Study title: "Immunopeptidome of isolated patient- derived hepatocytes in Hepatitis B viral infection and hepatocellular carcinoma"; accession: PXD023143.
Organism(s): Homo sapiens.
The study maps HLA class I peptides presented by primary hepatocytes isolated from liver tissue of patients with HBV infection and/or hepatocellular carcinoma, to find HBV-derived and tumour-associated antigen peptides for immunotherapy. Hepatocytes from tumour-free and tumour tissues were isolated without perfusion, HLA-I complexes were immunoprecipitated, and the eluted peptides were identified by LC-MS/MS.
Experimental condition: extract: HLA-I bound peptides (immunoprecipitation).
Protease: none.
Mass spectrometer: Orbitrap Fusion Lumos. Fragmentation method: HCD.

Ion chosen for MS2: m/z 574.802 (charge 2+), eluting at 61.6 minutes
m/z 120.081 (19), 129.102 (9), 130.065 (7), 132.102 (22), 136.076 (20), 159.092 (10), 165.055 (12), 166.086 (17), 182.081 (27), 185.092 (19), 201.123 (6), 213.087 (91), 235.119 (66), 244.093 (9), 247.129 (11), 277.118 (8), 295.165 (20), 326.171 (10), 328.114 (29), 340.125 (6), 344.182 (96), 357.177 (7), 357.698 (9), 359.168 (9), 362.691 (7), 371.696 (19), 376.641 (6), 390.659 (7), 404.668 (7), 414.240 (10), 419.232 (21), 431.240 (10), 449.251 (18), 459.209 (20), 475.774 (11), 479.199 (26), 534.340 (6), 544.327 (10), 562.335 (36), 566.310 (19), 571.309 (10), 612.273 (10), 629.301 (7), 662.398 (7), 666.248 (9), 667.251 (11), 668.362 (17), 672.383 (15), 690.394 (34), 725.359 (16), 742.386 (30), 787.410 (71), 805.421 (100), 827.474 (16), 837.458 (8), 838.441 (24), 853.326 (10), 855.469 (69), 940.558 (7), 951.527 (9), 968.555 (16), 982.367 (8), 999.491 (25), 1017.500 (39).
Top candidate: HPTLLQDPDL [99%]
Calculated monoisotopic mass: 1147.5873 Da | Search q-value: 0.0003 | Protein: Sorting nexin-2 (SNX2, O60749) | Location: 249-258 | Protein's organism: Homo sapiens | Observed mass: 1147.589 Da
Fragment matches: 132.102: y1, 247.129: y2, 344.182: y3, 459.209: y4, 235.119: b2, 449.251: b4, 562.335: b5, 690.394: b6, 805.421: b7, 1017.500: b9, 326.171: y3-H2O, 431.240: b4-H2O, 544.327: b5-H2O, 672.383: b6-H2O, 787.410: b7-H2O, 999.491: b9-H2O, 534.340: a5, 662.398: a6, 185.092: int DP-CO, 213.087: int DP, 244.093: int QD, 328.114: int DPD, 357.177: int LQD, 668.362: int PTLLQD